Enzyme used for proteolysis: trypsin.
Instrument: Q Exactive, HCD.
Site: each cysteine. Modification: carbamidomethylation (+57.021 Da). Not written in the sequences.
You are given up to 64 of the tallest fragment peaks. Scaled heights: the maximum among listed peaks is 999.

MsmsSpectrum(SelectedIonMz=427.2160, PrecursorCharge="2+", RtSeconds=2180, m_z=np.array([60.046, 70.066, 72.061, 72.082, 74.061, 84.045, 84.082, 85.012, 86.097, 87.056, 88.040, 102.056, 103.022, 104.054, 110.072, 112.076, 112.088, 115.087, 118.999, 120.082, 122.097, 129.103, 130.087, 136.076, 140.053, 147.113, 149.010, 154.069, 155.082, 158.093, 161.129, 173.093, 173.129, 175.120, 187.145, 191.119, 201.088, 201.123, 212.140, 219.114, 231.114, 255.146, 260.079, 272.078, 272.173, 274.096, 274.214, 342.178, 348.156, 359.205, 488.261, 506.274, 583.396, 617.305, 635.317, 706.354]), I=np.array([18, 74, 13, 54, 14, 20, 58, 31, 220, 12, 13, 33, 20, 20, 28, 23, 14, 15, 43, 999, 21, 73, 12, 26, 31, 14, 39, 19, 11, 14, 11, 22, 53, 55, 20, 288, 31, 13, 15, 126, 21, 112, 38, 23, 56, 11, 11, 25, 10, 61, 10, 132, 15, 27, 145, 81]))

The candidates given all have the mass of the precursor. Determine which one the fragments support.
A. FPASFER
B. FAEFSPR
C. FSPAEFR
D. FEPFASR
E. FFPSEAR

B

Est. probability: 0.99
Annotation:
60.046	Imm-S
70.066	Imm-P
84.045	Imm-E-H2O
102.056	Imm-E
112.088	Imm-R-NH3
120.082	Imm-F
158.093	y1-NH3
173.093	int AE-CO
175.120	y1
191.119	a2
201.088	int AE
219.114	b2
255.146	y2-NH3
272.173	y2
342.178	y3-NH3
348.156	b3
359.205	y3
488.261	y4-H2O
506.274	y4
617.305	y5-H2O
635.317	y5
706.354	y6